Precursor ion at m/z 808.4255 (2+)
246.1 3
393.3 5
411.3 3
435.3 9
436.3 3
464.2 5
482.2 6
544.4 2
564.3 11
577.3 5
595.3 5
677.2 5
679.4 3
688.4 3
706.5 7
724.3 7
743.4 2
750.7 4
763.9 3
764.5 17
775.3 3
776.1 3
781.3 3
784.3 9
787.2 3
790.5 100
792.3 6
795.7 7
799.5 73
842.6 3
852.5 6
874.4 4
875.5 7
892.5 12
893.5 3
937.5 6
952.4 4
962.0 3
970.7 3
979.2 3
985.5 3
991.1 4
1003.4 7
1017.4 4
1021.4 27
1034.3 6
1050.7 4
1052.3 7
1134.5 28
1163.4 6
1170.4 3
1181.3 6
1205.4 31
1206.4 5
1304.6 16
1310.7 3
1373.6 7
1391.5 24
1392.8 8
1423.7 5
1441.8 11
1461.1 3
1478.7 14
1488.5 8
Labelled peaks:
- 435.3: y3 +FIR
- 564.3: y4 +E
- 677.2: y5 +I
- 764.5: y6 +S
- 892.5: y7 +Q
- 1021.4: y8 +E
- 1134.5: y9 +L
- 1205.4: y10 +A
- 1304.6: y11 +V
- 1391.5: y12 +S
- 1478.7: y13 +S
- 411.3: b4
- 482.2: b5 +A
- 595.3: b6 +L
- 724.3: b7 +E
- 852.5: b8 +Q
- 1441.8: b13
- 874.4: y7-H2O
- 875.5: y7-NH3
- 1003.4: y8-H2O
- 1373.6: y12-H2O
- 393.3: b4-H2O
- 464.2: b5-H2O
- 577.3: b6-H2O
- 1423.7: b13-H2O
- 799.5: precursor-H2O++
- 436.3: y3 isotope
- 893.5: y7 isotope
- 1206.4: y10 isotope
Sequence: HSSVALEQSIEFIR, probability 99%
Chemical formula: C71H114N20O23
Theoretical neutral mass: 1614.8366 Da
Precursor error: -0.1 ppm
Share of listed intensity explained: 59%
Cleavages seen: 12 of 13
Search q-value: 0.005
Source protein: Metabotropic glutamate receptor 1 (Grm1, P97772)
Location: 111-124
Protein's organism: Mus musculus
Measured neutral mass: 1614.836 Da
Order not shown by the fragments: F12-I13

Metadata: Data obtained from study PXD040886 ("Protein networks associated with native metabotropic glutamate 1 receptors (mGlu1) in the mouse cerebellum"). Sampled organism(s): Mus musculus. Peptides were generated by digestion with trypsin. The instrument in this experiment was LTQ Orbitrap; ions were fragmented by CID. Fragment masses are of low resolution, good to about 0.5 m/z.